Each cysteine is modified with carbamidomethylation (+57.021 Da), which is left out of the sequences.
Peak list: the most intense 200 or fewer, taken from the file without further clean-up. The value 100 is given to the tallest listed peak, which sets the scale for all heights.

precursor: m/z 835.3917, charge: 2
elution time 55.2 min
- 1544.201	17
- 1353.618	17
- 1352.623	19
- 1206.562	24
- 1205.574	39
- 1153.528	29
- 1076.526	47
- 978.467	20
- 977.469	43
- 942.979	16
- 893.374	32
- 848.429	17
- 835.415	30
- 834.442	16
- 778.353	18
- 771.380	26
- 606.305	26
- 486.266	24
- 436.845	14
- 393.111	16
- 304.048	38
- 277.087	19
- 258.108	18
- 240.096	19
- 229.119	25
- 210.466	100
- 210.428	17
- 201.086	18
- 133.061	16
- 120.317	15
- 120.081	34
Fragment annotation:
486.27: b4
848.43: b7
977.47: b8
1076.53: b9
1205.57: b10
1352.62: b11
201.09: y2-H2O
120.08: imm F
978.47: b8 13C
1353.62: b11 13C
Candidate: SRLEFSQEVEM(ox)VEA
Est. probability: 0.90
Next best: none
Mods: oxidation on M11; Formula: C70H112N18O27S; Precursor error: +1.4 ppm; Explained intensity: 34%; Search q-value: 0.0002; Protein match: proteasome endopeptidase complex (TGME49_306930, A0A125YJD3)

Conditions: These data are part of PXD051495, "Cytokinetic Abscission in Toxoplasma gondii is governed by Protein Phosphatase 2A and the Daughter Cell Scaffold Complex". The sample derives from Toxoplasma gondii. Parasite lysates immunoprecipitated with anti-Ty or anti-myc on protein A beads; iST kit (IP) or urea/trypsin in-solution digestion (input); nanoLC C18 90 min gradient, Q Exactive HF, data-dependent HCD. Protease: trypsin. Spectra were acquired on Q Exactive HF.